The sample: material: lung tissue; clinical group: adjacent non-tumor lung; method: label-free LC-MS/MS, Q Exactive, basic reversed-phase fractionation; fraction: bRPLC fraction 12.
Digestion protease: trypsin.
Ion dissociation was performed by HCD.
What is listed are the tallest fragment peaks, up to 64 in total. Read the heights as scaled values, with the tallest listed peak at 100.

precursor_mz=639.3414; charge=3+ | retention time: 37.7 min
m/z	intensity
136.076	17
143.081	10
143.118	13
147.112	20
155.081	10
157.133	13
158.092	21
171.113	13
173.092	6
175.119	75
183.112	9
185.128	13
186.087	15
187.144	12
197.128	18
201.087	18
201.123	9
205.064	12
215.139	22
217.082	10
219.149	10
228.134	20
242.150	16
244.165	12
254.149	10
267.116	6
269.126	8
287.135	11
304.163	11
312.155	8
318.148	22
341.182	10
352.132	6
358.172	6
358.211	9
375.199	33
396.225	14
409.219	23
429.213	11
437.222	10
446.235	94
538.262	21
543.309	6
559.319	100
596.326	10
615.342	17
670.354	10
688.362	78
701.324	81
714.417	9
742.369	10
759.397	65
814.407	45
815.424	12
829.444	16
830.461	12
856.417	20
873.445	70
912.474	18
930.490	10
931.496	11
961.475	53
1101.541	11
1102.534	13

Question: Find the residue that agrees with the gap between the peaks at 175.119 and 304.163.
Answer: Spacing 129.044 -> glutamate (E), residue mass 129.043.

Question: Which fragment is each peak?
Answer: 175.12 y1 +R; 304.16 y2 +E; 375.20 y3 +A; 446.24 y4 +A; 559.32 y5 +L; 688.36 y6 +E; 759.40 y7 +A; 873.45 y8 +N; 437.22 y8^2+; 615.34 b5; 714.42 b6 +V; 829.44 b7 +D; 930.49 b8 +T; 158.09 y1-NH3; 287.14 y2-NH3; 358.17 y3-NH3; 429.21 y4-NH3; 670.35 y6-H2O; 742.37 y7-NH3; 856.42 y8-NH3; 912.47 b8-H2O; 143.08 internal AA; 157.13 internal LA-CO; 173.09 internal AE-CO; 185.13 internal LA; 186.09 internal NA; 187.14 internal TL-CO; 197.13 internal TL-H2O; 201.09 internal AE; 215.14 internal TL; 217.08 internal DT; 228.13 internal QV; 242.15 internal LQ; 931.50 b8 isotope

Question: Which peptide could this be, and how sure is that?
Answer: (carb)-KTTLQVDTLNAELAAER (99%)